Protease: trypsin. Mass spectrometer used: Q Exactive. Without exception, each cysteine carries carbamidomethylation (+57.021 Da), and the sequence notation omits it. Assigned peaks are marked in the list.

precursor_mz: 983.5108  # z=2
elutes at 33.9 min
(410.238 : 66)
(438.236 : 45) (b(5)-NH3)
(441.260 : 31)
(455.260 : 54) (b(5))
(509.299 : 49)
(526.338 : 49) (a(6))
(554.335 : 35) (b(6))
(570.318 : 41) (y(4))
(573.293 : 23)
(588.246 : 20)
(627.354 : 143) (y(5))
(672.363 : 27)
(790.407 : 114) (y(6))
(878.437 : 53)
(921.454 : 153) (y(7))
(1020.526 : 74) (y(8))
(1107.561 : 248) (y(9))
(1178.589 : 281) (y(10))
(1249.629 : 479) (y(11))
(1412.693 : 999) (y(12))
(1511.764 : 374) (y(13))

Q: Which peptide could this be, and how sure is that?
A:
- LGVGQVYAASVMYGYFLK (0.99)